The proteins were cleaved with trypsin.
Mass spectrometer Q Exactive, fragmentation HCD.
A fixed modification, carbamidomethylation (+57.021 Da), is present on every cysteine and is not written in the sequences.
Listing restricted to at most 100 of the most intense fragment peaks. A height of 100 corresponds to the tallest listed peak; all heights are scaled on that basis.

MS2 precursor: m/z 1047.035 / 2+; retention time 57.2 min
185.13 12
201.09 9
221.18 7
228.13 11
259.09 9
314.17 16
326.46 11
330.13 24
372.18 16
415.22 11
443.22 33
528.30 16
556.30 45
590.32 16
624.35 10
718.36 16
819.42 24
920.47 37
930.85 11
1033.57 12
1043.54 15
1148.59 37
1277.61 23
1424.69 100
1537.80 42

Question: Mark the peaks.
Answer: 590.32 is y5; 718.36 is y7 +GA; 819.42 is y8 +T; 920.47 is y9 +T; 1033.57 is y10 +I; 1148.59 is y11 +D; 1277.61 is y12 +E; 1424.69 is y13 +F; 1537.80 is y14 +I; 185.13 is b2 +IA; 314.17 is b3 +E; 443.22 is b4 +E; 556.30 is b5 +L; 415.22 is a4; 528.30 is a5; 201.09 is int AE; 259.09 is int EE; 330.13 is int AEE; 372.18 is int EEL

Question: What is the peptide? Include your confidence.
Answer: IAEELIFEDITTGASQDIK
P(correct): 0.99
Also possible: none found

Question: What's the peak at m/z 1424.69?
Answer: m/z: 1424.69 | Ion: y13 | Description: the last 13 residues (FEDITTGASQDIK), charge 1+